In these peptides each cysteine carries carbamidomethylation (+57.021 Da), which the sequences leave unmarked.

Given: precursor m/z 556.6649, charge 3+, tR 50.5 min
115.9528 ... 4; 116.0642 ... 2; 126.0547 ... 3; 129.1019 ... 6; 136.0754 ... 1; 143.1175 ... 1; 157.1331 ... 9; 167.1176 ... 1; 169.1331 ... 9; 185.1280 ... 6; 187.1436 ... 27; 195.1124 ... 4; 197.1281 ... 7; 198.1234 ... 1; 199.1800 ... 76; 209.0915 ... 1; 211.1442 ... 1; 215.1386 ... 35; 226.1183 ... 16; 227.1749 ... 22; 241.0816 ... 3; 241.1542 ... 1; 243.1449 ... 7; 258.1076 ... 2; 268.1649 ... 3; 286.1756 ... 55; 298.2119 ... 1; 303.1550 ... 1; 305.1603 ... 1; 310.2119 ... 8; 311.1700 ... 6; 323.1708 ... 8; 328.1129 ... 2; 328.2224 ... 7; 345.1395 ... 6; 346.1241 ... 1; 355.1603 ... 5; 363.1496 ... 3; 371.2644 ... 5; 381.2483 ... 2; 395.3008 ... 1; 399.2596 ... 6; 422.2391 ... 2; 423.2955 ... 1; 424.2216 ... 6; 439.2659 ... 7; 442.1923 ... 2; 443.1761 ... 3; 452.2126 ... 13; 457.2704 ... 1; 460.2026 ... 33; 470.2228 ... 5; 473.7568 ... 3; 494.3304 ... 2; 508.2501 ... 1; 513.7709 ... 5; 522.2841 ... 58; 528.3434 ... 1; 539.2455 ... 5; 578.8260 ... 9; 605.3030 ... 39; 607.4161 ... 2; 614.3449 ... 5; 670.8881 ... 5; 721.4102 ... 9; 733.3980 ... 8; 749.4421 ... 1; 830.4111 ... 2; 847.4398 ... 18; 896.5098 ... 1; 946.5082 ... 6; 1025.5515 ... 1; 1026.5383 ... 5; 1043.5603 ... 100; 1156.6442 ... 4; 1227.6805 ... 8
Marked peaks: {"226.12": "y3++", "508.25": "y4", "605.30": "y5", "303.16": "y5++", "733.40": "y6", "847.44": "y7", "424.22": "y7++", "946.51": "y8", "473.76": "y8++", "1043.56": "y9", "522.28": "y9++", "1156.64": "y10", "578.83": "y10++", "1227.68": "y11", "614.34": "y11++", "670.89": "y12++", "721.41": "y13++", "227.17": "b2", "328.22": "b3", "830.41": "y7-NH3", "1025.55": "y9-H2O", "1026.54": "y9-NH3", "513.77": "y9-NH3++", "310.21": "b3-H2O", "423.30": "b4-H2O", "494.33": "b5-H2O", "607.42": "b6-H2O", "199.18": "a2", "157.13": "internal LA-CO", "169.13": "internal PV-CO", "185.13": "internal LA", "187.14": "internal IT-CO", "197.13": "internal PV", "211.14": "internal IP", "215.14": "internal IT", "243.14": "internal NK", "268.16": "internal TLA-H2O", "286.18": "internal TLA", "298.21": "internal LAI", "311.17": "internal PVN", "381.25": "internal AIPV", "399.26": "internal ITLA", "439.27": "internal PVNK"}
First choice: LITLAIPVNKPGRFE
Probability correct: 99%
Runners-up: none close
PTMs: none
Elemental formula: C78H130N20O20
Monoisotopic mass: 1666.9770 Da
Mass error: -2.5 ppm
Bonds covered: 11 of 14
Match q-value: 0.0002
Neutral mass: 1666.973 Da
Stretches of unproven order: R13-E15

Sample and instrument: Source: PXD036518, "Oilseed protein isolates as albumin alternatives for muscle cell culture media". Conditions of this sample: organism: Glycine max; material: soybean protein isolate; extract: alkaline extraction, acid precipitation, soluble at pH 7.2, ultrafiltration 3 kDa. The enzyme used for digestion was trypsin. The mass spectrometer used was Orbitrap Exploris 480, with HCD as the fragmentation method.